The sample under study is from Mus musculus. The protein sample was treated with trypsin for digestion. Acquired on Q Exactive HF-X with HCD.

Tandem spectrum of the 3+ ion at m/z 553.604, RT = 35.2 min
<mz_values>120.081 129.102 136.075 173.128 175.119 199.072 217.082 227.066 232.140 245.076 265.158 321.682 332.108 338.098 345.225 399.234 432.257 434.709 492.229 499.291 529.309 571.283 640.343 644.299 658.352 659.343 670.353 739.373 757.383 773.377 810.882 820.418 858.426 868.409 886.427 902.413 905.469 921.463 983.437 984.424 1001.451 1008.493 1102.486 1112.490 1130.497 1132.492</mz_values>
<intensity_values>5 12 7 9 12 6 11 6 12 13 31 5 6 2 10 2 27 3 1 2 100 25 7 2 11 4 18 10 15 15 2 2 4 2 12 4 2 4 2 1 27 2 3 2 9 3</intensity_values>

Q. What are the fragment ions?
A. 175.12 y1; 199.07 int SE-H2O; 217.08 int SE; 227.07 int ED-H2O; 232.14 y2; 245.08 int ED; 265.16 y5++; 332.11 int SED; 345.23 y3; 399.23 b3; 432.26 y4; 434.71 b8-H2O++; 492.23 b9-H2O++; 529.31 y5; 571.28 b5; 640.34 y6-H2O; 658.35 y6; 670.35 b6; 739.37 b7-H2O; 757.38 b7; 773.38 y7; 858.43 a8; 868.41 b8-H2O; 886.43 b8; 902.41 y8; 983.44 b9-H2O; 984.42 b9-NH3; 1001.45 b9; 1112.49 b10-H2O; 1130.50 b10

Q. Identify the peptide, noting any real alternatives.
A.
  LERGDVSEDEPSLGR: near certain